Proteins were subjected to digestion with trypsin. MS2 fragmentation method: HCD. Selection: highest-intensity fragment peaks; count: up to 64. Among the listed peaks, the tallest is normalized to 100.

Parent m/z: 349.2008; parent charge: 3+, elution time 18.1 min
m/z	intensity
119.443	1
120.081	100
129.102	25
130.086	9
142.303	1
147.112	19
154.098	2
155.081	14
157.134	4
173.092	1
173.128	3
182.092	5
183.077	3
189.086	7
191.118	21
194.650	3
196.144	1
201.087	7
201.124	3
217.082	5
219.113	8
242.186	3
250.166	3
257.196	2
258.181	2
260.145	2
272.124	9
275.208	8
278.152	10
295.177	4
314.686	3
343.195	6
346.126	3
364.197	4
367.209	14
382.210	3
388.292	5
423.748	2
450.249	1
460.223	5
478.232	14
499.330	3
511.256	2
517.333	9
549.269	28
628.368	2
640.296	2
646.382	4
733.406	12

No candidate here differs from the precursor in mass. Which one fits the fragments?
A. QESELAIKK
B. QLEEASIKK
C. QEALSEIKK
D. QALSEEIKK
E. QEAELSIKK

QALSEEIKK, labeled D.

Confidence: firm
Fragment annotation:
ion	m/z
y1-18	129.102
y1-17	130.086
y1	147.112
b2-18	182.092
b2-17	183.077
y3^2	194.650
y4-18^2	250.166
y2-18	257.196
y2-17	258.181
y2	275.208
b3-18	295.177
y5-18^2	314.686
precursor-18^3	343.195
internal-SEE	346.126
y6^2	367.209
b4-18	382.210
y3	388.292
y7^2	423.748
b8^2	450.249
y4-18	499.330
b5-18	511.256
y4	517.333
y5-18	628.368
b6-18	640.296
y5	646.382
y6	733.406